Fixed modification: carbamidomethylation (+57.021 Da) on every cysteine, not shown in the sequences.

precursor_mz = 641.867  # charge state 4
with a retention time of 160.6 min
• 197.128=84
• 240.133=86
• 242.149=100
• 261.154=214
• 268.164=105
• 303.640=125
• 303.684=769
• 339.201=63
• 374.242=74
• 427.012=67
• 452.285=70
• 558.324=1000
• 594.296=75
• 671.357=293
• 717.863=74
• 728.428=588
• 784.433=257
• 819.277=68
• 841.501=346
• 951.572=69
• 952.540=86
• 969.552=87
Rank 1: FGQPVAALLGSIEAQIQLGLPSIGGK - very likely
Formula: C117H194N30O34 | Bonds covered: 7 of 25 | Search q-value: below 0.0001 | Species: Streptococcus mutans | Neutral mass: 2563.439 Da | Stretches of unproven order: F1-A7, L9-Q17, G19-L20, P21-S22, G24-K26
What each peak is: int PV 197.13; int QI 242.15; y3 261.15; int PVA 268.16; int PVAA 339.20; y4 374.24; int PVAAL 452.29; y6 558.32; b7 671.36; y8 728.43; b8 784.43; y9 841.50; y10-H2O 951.57; y10-NH3 952.54

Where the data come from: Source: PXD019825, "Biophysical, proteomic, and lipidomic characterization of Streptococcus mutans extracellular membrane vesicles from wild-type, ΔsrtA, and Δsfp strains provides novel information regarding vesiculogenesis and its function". Sample species: Streptococcus mutans serotype C. Proteolytic enzyme: trypsin. Mass spectrometer used: Q Exactive HF.